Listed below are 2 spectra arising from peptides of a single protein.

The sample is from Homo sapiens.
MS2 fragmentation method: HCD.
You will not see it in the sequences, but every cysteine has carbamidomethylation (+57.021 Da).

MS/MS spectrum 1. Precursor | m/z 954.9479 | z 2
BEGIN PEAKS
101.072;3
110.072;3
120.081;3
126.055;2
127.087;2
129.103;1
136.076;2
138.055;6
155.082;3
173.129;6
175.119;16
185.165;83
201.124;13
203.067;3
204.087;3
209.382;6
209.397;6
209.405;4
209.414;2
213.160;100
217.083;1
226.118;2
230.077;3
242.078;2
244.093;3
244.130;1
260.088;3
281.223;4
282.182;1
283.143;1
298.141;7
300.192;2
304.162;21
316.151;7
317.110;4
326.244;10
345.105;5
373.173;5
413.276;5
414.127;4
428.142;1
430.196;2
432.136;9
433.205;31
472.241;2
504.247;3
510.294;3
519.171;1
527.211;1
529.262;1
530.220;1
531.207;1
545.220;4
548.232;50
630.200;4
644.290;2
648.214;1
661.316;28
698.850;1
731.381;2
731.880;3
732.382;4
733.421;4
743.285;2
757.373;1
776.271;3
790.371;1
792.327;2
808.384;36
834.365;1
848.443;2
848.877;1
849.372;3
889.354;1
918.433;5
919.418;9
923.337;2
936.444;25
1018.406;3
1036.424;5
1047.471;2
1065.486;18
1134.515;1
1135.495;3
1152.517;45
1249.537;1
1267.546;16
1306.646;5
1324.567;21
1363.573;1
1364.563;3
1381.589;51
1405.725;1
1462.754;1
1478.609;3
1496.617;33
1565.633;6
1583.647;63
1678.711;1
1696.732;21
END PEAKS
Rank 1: LVISDGGDSEQFIDEER 99%
Matched peaks:
Imm-Q 101.072
Imm-F 120.081
internal IS-CO 173.129
y1 175.119
a2 185.165
internal IS 201.124
internal SD 203.067
b2 213.160
internal SE 217.083
internal DGG 230.077
internal SDG-H2O 242.078
internal SDG 260.088
internal VIS-H2O 282.182
internal ISD-H2O 298.141
internal VIS 300.192
y2 304.162
internal ISD 316.151
internal SDGG 317.110
b3 326.244
internal DGGD 345.105
internal ISDG 373.173
b4 413.276
y3 433.205
internal QFID 504.247
b5-H2O 510.294
y4-H2O 530.220
y4-NH3 531.207
y4 548.232
y5-NH3 644.290
y5 661.316
b8 757.373
y6-H2O 790.371
y14++ 792.327
y6 808.384
y15++ 848.877
y7-H2O 918.433
y7-NH3 919.418
y7 936.444
y8-H2O 1047.471
y8 1065.486
y9-H2O 1134.515
y9-NH3 1135.495
y9 1152.517
y10-H2O 1249.537
y10 1267.546
y11 1324.567
y12-H2O 1363.573
y12-NH3 1364.563
y12 1381.589
y13-H2O 1478.609
y13 1496.617
y14-H2O 1565.633
y14 1583.647
y15-H2O 1678.711
y15 1696.732

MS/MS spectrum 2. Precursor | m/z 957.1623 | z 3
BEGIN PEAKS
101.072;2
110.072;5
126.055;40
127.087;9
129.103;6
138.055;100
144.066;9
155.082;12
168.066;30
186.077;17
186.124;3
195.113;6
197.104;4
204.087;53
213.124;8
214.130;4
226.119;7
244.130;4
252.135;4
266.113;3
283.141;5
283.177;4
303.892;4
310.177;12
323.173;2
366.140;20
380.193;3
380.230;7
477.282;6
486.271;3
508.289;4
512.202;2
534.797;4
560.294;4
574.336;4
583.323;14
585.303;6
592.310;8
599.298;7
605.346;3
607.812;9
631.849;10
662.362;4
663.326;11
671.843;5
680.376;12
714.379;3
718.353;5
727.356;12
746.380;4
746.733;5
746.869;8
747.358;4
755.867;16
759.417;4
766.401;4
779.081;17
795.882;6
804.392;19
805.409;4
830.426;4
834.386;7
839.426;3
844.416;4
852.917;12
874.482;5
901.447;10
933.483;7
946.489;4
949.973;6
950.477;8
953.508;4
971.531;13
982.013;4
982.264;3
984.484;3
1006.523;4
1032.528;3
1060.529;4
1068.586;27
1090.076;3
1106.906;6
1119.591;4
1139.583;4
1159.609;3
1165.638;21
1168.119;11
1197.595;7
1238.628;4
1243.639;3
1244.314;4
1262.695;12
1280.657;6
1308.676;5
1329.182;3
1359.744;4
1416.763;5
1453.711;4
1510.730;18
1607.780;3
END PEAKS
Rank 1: GRPQGPPQQGGHQQGPPPPPPGKPQGPPP 99%
Matched peaks:
Imm-Q 101.072
Imm-H 110.072
y2-H2O 195.113
b2-NH3 197.104
y2 213.124
b2 214.130
internal GPP 252.135
internal PQG 283.141
internal PGK 283.177
y3 310.177
internal PPQ 323.173
internal PQGP 380.193
internal PPGK 380.230
internal PPPGK 477.282
y10++ 486.271
internal PGKPQ 508.289
y11++ 534.797
internal PPPPGK 574.336
y12++ 583.323
y6 592.310
b12++ 599.298
internal PPGKPQ 605.346
y13++ 631.849
b13++ 663.326
y14++ 680.376
b14-H2O++ 718.353
b14++ 727.356
b15-H2O++ 746.869
b15-NH3++ 747.358
b15++ 755.867
b16-NH3++ 795.882
b16++ 804.392
b17++ 852.917
y9 874.482
b18++ 901.447
b9 946.489
b19++ 949.973
b19++ isotope 950.477
y10 971.531
b11 1060.529
y11 1068.586
b23++ 1139.583
y12 1165.638
b12 1197.595
b25-NH3++ 1243.639
y13 1262.695
b26++ 1280.657
b27++ 1329.182
y14 1359.744
y15 1416.763
b14 1453.711
b15 1510.730
b16 1607.780

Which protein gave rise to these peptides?
Salivary acidic proline-rich phosphoprotein 1/2 (PRH1, P02810).

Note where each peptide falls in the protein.
LVISDGGDSEQFIDEER (30-46), GRPQGPPQQGGHQQGPPPPPPGKPQGPPP (123-151).

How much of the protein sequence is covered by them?
The sequence coverage is 46 of 166 residues, equal to 28%.